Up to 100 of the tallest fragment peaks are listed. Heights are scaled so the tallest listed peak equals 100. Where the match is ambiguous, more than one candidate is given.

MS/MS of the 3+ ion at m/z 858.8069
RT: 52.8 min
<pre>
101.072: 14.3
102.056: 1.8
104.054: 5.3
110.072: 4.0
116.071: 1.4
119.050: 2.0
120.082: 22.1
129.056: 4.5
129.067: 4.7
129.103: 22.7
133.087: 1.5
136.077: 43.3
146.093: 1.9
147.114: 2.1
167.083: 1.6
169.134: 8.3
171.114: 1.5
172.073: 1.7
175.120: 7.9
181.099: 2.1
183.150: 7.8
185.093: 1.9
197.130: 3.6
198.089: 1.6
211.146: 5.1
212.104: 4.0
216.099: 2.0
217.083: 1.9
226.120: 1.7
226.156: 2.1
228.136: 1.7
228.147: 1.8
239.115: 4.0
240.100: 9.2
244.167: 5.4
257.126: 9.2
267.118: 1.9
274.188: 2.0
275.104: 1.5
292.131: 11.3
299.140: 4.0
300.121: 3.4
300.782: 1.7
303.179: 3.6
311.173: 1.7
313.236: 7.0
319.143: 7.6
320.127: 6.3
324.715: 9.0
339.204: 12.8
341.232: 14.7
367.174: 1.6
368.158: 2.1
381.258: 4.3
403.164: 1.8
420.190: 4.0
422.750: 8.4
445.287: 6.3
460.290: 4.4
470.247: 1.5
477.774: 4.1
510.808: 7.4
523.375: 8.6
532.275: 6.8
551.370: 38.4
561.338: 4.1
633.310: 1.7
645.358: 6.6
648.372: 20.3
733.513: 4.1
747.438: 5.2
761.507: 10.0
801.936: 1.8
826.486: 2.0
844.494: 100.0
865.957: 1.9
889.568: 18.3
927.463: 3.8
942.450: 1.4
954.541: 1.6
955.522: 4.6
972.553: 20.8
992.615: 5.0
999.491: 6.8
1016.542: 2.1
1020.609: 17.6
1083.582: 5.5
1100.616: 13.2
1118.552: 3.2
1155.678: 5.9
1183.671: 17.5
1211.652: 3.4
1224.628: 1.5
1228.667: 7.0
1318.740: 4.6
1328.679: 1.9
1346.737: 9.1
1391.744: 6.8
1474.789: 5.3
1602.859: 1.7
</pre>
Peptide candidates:
* RAIPLPIQMYYQQQPVSTSVVR | 0.99
Bond coverage: 18 of 21
From protein: AT-rich interactive domain-containing protein 2 (ARID2, Q68CP9)
Taxon: Homo sapiens
Precursor neutral mass: 2573.399 Da
Explained peaks: {"101.072": "imm. Q", "104.054": "imm. M", "136.077": "imm. Y", "169.134": "internal-PV-CO", "175.120": "y1", "183.150": "internal-IP-CO", "197.130": "internal-PV", "211.146": "internal-IP", "226.120": "internal-QP", "228.147": "b2", "257.126": "internal-QQ", "274.188": "y2", "292.131": "internal-YQ", "313.236": "a3", "324.715": "b6++", "339.204": "internal-PIQ", "341.232": "b3", "381.258": "b7++", "420.190": "internal-YQQ", "422.750": "y8++", "445.287": "b8++", "460.290": "y4", "470.247": "internal-PIQM", "477.774": "y9-H2O++", "510.808": "b9++", "523.375": "a5", "551.370": "b5", "561.338": "y5", "633.310": "internal-PIQMY", "648.372": "y6", "733.513": "a7", "747.438": "y7", "761.507": "b7", "801.936": "b13++", "826.486": "y8-H2O", "844.494": "y8", "865.957": "b14++", "889.568": "b8", "954.541": "y9-H2O", "955.522": "y9-NH3", "972.553": "y9", "992.615": "a9", "1020.609": "b9", "1083.582": "y10-NH3", "1100.616": "y10", "1155.678": "a10", "1183.671": "b10", "1211.652": "y11-NH3", "1228.667": "y11", "1318.740": "a11", "1346.737": "b11", "1391.744": "y12", "1474.789": "b12", "1602.859": "b13"}

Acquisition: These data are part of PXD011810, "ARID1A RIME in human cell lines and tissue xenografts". organism=Homo sapiens. The study identifies chromatin-bound proteins interacting with ARID1A, BRG1 and estrogen receptor alpha in MCF7 breast cancer cells, and with estrogen receptor alpha in ER-positive patient-derived xenografts, using RIME (rapid immunoprecipitation mass spectrometry of endogenous proteins). IgG pull-downs serve as controls, and xenograft samples were quantified by TMT-multiplexed qPLEX-RIME. Conditions of this sample: treatment: BRG1 immunoprecipitation; extract: chromatin-bound proteins (RIME); method: Q Exactive HF, data-dependent MS2, label-free. Cleavage enzyme: trypsin. Peptide fragmentation: HCD.